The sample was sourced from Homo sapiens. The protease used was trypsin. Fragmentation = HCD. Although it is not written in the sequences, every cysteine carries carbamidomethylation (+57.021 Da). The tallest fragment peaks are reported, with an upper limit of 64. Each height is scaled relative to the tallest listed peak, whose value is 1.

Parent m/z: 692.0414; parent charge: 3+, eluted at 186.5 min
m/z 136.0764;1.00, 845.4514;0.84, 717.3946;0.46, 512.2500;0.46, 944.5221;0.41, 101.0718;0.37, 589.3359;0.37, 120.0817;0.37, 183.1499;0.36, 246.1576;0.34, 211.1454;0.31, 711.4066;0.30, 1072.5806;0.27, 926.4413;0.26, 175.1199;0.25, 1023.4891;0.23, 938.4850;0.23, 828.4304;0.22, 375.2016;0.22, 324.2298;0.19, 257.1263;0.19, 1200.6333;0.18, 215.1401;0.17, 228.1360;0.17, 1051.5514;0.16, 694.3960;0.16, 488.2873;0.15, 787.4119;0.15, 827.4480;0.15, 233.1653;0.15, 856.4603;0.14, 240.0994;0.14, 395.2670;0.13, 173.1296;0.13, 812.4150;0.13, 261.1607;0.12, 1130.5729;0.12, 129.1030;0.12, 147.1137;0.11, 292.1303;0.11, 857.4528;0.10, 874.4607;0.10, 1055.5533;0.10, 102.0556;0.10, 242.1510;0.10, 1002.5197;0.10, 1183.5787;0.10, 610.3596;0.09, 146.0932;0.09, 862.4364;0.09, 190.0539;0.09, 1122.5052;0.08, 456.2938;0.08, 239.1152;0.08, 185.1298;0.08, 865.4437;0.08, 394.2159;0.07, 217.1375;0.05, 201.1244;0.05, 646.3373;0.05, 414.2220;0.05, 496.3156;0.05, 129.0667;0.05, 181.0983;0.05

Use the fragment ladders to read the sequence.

Precursor m/z = 692.0414, charge = 3+, neutral mass = 2073.102 Da.

Stepping through the y ions from the C-terminus, beginning from water plus a proton (19.018):
y1 175.1199: +156.1021 = R
y2 246.1576: +71.0377 = A
y3 375.2016: +129.0440 = E
y4 488.2873: +113.0857 = L/I
y5 589.3359: +101.0486 = T
y6 717.3946: +128.0587 = Q
y7 845.4514: +128.0568 = Q
y8 944.5221: +99.0707 = V
y9 1072.5806: +128.0585 = Q
y10 1200.6333: +128.0527 = Q
Going from the last y ion to the whole peptide (MH+): 873.48 = unidentified residues

From a start of one proton (1.007), the b ions read from the N-terminal end:
b2 211.1454: +210.1381 = a mass that would fit L/I + P
b3 324.2298: +113.0844 = L/I
b4 395.2670: +71.0372 = A
b5 496.3156: +101.0486 = T
b6 610.3596: +114.0440 = N
b7 711.4066: +101.0470 = T

Joining the ladders at b 711.4066 and y 1200.6333: 163.08 = Y

From these steps alone: [210.1381]LATNTYQQVQQTLEAR. Leu and Ile weigh the same, so both are written L.

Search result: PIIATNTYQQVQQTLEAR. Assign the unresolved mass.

Gap 210.1381 -> PI (210.137)
Peptide mass: 2073.085 Da (calculated).

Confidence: high, 99%
Explained peaks:
* 175.12 = y1
* 246.16 = y2
* 375.20 = y3
* 488.29 = y4
* 589.34 = y5
* 717.39 = y6
* 845.45 = y7
* 944.52 = y8
* 1072.58 = y9
* 1200.63 = y10
* 211.15 = b2
* 324.23 = b3
* 395.27 = b4
* 496.32 = b5
* 610.36 = b6
* 711.41 = b7
* 827.45 = y7-H2O
* 828.43 = y7-NH3
* 414.22 = y7-H2O^2
* 1055.55 = y9-NH3
* 856.46 = b8-H2O
* 857.45 = b8-NH3
* 183.15 = a2
* 185.13 = internal IA
* 215.14 = internal TL
* 228.14 = internal QV
* 257.13 = internal QQ
* 292.13 = internal YQ
* 101.07 = immonium Q
* 102.06 = immonium E
* 136.08 = immonium Y